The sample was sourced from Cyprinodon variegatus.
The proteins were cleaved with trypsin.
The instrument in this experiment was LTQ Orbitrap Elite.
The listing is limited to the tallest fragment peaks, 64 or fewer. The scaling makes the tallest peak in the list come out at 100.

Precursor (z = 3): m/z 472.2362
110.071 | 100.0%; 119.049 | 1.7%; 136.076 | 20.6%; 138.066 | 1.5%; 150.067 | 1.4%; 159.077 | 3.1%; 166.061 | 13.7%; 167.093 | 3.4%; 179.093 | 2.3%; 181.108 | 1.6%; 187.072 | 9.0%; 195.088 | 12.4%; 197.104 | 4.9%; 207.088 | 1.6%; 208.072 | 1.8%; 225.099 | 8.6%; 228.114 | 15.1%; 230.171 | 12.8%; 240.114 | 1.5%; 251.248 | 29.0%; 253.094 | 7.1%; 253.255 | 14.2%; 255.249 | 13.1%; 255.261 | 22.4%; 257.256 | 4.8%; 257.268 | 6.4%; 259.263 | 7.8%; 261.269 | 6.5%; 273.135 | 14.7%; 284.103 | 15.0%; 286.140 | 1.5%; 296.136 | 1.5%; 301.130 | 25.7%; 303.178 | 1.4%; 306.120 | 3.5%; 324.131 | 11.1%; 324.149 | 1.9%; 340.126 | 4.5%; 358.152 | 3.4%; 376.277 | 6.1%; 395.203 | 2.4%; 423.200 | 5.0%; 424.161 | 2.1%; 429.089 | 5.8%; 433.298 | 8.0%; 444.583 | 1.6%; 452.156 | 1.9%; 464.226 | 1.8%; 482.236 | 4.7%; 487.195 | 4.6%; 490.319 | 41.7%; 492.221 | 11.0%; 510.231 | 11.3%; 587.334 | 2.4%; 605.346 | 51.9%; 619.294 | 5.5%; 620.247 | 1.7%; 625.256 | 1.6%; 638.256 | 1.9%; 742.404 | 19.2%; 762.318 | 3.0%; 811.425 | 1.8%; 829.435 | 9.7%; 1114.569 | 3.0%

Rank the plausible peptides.
1) YHGEVSHDGGK(tmt) (99%)

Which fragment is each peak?
y1 (376.277), y2 (433.298), y3 (490.319), y4 (605.346), y4^2+ (303.178), y5 (742.404), y6 (829.435), y9 (1114.569), b2 (301.130), b3 (358.152), b4 (487.195), y4-18 (587.334), y6-18 (811.425), a2 (273.135), internal GE-28 (159.077), internal HG-28 (167.093), internal GE (187.072), internal HG (195.088), internal SH-28 (197.104), internal SH-18 (207.088), internal SH (225.099), internal HD (253.094), internal GEV (286.140), internal HGE-18 (306.120), internal HGE (324.131), internal SHD (340.126), internal HGEV (423.200), immonium H (110.071), immonium Y (136.076), intact tag (230.171)

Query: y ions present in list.
y1, y2, y3, y4, y5, y6 and y9.

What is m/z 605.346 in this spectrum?
For m/z 605.346, the assignment is y4: the last 4 residues (DGGK), charge 1+.